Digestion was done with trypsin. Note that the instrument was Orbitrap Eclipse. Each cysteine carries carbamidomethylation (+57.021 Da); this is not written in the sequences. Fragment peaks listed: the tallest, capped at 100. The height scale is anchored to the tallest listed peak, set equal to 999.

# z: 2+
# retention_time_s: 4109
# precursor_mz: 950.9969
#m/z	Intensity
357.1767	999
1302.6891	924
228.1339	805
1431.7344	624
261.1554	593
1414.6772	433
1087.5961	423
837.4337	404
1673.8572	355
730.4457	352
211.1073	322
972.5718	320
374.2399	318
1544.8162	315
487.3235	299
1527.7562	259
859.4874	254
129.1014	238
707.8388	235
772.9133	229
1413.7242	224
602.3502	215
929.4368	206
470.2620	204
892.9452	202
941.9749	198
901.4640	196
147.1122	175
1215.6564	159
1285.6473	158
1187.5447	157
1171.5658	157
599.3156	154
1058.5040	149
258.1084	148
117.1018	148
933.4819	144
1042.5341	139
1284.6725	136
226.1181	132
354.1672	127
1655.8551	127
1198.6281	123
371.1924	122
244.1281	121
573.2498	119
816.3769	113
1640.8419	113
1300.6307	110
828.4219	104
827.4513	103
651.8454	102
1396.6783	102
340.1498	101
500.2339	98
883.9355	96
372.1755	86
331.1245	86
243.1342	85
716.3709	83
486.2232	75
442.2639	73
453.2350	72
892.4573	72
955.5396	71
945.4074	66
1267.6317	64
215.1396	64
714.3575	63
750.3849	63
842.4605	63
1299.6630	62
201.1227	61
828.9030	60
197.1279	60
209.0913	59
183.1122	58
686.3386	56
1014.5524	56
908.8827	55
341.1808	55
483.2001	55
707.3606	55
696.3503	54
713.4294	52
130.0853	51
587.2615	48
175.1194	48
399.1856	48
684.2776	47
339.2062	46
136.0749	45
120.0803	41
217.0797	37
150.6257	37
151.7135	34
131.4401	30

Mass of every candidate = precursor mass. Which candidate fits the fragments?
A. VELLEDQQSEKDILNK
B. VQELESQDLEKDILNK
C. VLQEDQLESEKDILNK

VQELESQDLEKDILNK (B).

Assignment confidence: 99%
Marked peaks: 357.1767 -> b3, 1302.6891 -> y11, 228.1339 -> b2, 1431.7344 -> y12, 261.1554 -> y2, 1414.6772 -> b12, 1087.5961 -> y9, 837.4337 -> y14++, 1673.8572 -> y14, 730.4457 -> y6, 211.1073 -> b2-NH3, 972.5718 -> y8, 374.2399 -> y3, 1544.8162 -> y13, 487.3235 -> y4, 1527.7562 -> b13, 859.4874 -> y7, 129.1014 -> y1-H2O, 707.8388 -> b12++, 772.9133 -> y13++, 1413.7242 -> y12-H2O, 602.3502 -> y5, 470.2620 -> b4, 892.9452 -> y15-NH3++, 901.4640 -> y15++, 147.1122 -> y1, 1215.6564 -> y10, 258.1084 -> internal-QE, 1284.6725 -> y11-H2O, 354.1672 -> internal-ELE-H2O, 1655.8551 -> y14-H2O, 1198.6281 -> y10-NH3, 371.1924 -> internal-QEL, 244.1281 -> y2-NH3, 1640.8419 -> b14, 828.4219 -> y14-H2O++, 651.8454 -> y11++, 340.1498 -> b3-NH3, 500.2339 -> internal-QELE, 372.1755 -> internal-ELE, 331.1245 -> internal-SQD, 243.1342 -> internal-EL, 716.3709 -> y12++, 486.2232 -> internal-QDLE, 442.2639 -> a4, 453.2350 -> b4-NH3, 892.4573 -> y15-H2O++, 955.5396 -> y8-NH3, 215.1396 -> internal-EL-CO, 842.4605 -> y7-NH3, 686.3386 -> b6, 707.3606 -> y12-H2O++, 130.0853 -> y1-NH3, 217.0797 -> internal-ES